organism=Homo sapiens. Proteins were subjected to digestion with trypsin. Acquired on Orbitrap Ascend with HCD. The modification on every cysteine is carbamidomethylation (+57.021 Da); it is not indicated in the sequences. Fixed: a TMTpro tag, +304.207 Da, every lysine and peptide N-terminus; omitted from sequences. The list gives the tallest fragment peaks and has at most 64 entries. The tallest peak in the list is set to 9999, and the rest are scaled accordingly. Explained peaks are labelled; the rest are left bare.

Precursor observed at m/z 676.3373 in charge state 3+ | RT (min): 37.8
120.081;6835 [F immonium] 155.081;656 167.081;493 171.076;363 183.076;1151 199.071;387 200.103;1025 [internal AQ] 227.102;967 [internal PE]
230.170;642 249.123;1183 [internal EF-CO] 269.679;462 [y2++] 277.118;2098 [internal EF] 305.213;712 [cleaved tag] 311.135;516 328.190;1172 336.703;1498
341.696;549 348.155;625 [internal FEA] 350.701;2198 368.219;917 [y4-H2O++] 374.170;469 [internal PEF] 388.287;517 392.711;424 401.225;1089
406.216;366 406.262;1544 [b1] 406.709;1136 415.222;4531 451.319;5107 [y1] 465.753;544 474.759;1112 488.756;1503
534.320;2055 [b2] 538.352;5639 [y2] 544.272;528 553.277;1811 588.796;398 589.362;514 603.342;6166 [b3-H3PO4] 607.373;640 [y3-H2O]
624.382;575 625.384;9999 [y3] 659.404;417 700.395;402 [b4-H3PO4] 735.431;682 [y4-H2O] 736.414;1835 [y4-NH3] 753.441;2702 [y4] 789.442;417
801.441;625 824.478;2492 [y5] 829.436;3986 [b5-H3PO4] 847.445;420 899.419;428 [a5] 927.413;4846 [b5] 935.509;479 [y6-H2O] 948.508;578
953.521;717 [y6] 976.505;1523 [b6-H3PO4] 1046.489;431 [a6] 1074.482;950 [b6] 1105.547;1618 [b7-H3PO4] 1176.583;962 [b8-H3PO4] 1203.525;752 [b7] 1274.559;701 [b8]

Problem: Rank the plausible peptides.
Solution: TQS[Phospho]PEFEAQSSK (prob. 99%)

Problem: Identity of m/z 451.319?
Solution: The ion at m/z 451.319 is y1, corresponding to the last residue (K), charge 1+.

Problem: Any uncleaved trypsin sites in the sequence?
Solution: Count: 0.

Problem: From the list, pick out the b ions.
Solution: b1, b2, b5, b6, b7 and b8.

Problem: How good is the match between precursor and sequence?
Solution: Error -0.2 ppm vs. calculated m/z 676.3375.